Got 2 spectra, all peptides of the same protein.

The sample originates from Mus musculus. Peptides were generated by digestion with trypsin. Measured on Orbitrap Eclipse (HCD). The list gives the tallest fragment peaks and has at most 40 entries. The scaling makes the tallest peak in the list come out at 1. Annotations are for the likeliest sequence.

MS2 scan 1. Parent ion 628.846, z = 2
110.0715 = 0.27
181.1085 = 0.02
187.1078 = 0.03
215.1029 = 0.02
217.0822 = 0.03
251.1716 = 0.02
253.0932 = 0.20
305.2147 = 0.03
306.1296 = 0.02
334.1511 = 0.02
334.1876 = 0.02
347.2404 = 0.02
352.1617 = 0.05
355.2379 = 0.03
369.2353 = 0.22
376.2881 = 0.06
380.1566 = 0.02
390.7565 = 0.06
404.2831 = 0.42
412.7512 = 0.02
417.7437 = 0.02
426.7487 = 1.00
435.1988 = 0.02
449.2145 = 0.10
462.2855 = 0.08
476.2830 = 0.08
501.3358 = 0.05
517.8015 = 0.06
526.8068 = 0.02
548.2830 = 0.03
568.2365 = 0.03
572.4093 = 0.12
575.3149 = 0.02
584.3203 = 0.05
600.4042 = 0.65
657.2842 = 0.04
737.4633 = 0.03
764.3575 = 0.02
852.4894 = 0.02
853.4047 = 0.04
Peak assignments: 306.1296 is y3; 657.2842 is y6; 853.4047 is y8; 404.2831 is b1; 501.3358 is b2; 600.4042 is b3; 737.4633 is b4; 369.2353 is b4^2+; 852.4894 is b5; 426.7487 is b5^2+; 476.2830 is b6^2+; 526.8068 is b7^2+; 584.3203 is b8^2+; 417.7437 is b5-18^2+; 517.8015 is b7-18^2+; 575.3149 is b8-18^2+; 376.2881 is a1; 572.4093 is a3; 187.1078 is internal DV-28; 215.1029 is internal DV; 217.0822 is internal TD; 253.0932 is internal HD; 334.1876 is internal PVH; 352.1617 is internal VHD; 449.2145 is internal PVHD; 548.2830 is internal PVHDV; 110.0715 is imm(H); 305.2147 is whole tag
Possible peptides:
1. (+304.21)-VPVHDVTDA [high, 99%]

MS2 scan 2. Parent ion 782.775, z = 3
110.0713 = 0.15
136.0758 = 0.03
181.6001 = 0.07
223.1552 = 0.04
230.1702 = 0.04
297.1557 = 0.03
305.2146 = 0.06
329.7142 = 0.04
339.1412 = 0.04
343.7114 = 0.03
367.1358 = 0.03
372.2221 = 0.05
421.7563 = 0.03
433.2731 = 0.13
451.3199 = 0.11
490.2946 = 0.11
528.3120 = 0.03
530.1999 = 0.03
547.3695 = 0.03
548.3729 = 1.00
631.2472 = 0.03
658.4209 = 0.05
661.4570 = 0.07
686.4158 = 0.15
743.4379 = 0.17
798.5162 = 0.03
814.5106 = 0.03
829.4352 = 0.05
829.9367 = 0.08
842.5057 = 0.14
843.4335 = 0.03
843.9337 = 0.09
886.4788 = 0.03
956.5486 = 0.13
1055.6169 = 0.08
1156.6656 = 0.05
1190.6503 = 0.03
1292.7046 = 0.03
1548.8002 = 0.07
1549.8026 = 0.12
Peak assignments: 451.3199 is y1; 548.3729 is y2; 661.4570 is y3; 798.5162 is y4; 1190.6503 is y8; 433.2731 is b1; 490.2946 is b2; 686.4158 is b4; 743.4379 is b5; 842.5057 is b6; 956.5486 is b7; 1055.6169 is b8; 1156.6656 is b9; 1548.8002 is b13; 843.4335 is b14^2+; 658.4209 is a4; 814.5106 is a6; 367.1358 is internal GGDH; 110.0713 is imm(H); 136.0758 is imm(Y); 305.2146 is whole tag; 1549.8026 is b13 M+1
Possible peptides:
1. (+304.21)-QGPVGVNVTYGGDHIPK(+304.21) [high, 99%]

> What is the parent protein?
Filamin-A (Flna, Q8BTM8).